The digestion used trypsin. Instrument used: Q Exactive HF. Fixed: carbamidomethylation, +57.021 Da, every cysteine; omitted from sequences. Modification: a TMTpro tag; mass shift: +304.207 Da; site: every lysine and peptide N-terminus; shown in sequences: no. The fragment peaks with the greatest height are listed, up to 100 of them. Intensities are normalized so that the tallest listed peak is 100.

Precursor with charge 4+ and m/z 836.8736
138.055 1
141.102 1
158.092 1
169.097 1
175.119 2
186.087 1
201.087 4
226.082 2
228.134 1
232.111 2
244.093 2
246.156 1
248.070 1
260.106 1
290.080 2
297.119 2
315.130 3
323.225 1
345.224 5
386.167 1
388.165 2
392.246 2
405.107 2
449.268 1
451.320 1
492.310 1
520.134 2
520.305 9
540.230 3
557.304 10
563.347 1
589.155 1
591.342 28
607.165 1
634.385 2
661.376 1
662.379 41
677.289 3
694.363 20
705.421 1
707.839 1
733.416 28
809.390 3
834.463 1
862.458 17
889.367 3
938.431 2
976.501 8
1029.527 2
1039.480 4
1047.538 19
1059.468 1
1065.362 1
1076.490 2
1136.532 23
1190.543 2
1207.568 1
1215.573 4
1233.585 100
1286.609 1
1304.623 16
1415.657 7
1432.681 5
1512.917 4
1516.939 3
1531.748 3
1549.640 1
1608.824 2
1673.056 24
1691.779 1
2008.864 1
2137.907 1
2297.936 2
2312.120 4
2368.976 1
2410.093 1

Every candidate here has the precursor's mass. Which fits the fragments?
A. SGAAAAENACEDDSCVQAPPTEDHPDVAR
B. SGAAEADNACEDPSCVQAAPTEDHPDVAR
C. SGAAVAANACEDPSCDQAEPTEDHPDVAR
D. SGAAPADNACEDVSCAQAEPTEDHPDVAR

Choose A, SGAAAAENACEDDSCVQAPPTEDHPDVAR. Matched b and y ions per candidate: 28 for A, 15 for B, 14 for C and 14 for D.

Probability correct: 99%
Ion assignments:
* 141.102 = int AP-CO
* 158.092 = y1-NH3
* 169.097 = int AP
* 175.119 = y1
* 186.087 = int NA
* 201.087 = int AE
* 226.082 = int EN-H2O
* 228.134 = int VQ
* 232.111 = int CV-CO
* 244.093 = int EN
* 246.156 = y2
* 248.070 = int SC
* 260.106 = int CV
* 290.080 = int CE
* 297.119 = int AEN-H2O
* 315.130 = int AEN
* 345.224 = y3
* 386.167 = int AAEN
* 388.165 = int CVQ
* 392.246 = b1
* 405.107 = int CED
* 449.268 = b2
* 492.310 = a3
* 520.134 = int CEDD
* 520.305 = b3
* 540.230 = int PPTED
* 557.304 = y5
* 563.347 = a4
* 591.342 = b4
* 634.385 = a5
* 662.379 = b5
* 677.289 = int PPTEDH
* 694.363 = y6
* 705.421 = a6
* 707.839 = y13-H2O 2+
* 733.416 = b6
* 809.390 = y7
* 834.463 = a7
* 862.458 = b7
* 938.431 = y8
* 976.501 = b8
* 1029.527 = b9-H2O
* 1039.480 = y9
* 1047.538 = b9
* 1136.532 = y10
* 1190.543 = b10-NH3
* 1207.568 = b10
* 1215.573 = y11-H2O
* 1233.585 = y11
* 1286.609 = y12-H2O
* 1304.623 = y12
* 1415.657 = y13-NH3
* 1432.681 = y13
* 1531.748 = y14
* 1549.640 = b13-NH3
* 1691.779 = y15
* 2008.864 = y18
* 2137.907 = y19
* 2297.936 = y20
* 2368.976 = y21